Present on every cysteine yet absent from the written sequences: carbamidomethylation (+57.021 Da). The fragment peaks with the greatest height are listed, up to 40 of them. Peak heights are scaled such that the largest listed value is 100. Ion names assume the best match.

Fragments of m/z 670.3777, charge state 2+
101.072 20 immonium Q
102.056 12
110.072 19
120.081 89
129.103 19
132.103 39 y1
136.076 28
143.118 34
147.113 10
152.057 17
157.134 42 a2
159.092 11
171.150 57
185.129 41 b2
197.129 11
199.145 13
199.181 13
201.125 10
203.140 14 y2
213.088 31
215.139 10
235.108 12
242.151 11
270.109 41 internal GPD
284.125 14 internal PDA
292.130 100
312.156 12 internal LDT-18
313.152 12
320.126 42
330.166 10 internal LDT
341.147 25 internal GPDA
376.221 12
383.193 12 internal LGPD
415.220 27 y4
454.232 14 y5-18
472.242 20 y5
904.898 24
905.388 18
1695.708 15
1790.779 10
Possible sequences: {"ALLDTLQLGPDAL": "high, 85%", "other": "very low, 15%"}
Matched intensity: 34% | Backbone bonds with an ion: 5 of 12 | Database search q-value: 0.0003 | From protein: Neutral alpha-glucosidase AB (Ganab, Q8BHN3) | Residues: 62-74 | Protein's organism: Mus musculus | Precursor neutral mass: 1338.741 Da | Order not shown by the fragments: A1-L2, L3-L8, P10-D11

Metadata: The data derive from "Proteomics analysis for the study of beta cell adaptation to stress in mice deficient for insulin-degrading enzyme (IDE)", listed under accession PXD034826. The analysed material came from Mus musculus. Sample details: strain: NOD; material: pancreatic islets. The protease here was trypsin. MS instrument: timsTOF. Fragment m/z values are singly charged equivalents where a charge could be assigned, and as recorded otherwise.